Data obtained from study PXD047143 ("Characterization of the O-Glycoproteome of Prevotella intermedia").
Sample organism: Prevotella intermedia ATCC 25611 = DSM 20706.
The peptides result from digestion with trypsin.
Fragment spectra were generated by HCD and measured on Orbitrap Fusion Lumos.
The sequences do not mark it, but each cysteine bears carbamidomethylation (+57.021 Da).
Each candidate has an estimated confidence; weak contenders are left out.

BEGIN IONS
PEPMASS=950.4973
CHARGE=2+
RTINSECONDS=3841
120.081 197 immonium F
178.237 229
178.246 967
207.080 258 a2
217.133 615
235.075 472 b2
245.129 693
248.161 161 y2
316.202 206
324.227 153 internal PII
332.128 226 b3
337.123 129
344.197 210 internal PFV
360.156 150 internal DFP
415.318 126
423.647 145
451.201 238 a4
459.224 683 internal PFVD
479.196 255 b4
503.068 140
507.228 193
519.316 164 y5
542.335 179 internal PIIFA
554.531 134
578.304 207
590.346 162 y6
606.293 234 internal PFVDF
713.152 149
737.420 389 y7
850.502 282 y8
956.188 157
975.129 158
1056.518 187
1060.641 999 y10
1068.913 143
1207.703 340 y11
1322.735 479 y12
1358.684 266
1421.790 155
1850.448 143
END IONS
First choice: M(+31.99)APFVDFPIIFASALTK
Estimated confidence: 0.85
Close rivals: anything else - 0.15
Monoisotopic mass: 1898.9852 Da
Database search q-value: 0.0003
Source protein: GTPase Der (der, A0A0S3ULG1)
Position in protein: 318-334
Organism: Prevotella intermedia
Order not shown by the fragments: M1-A2, P8-I9, S13-L15, T16-K17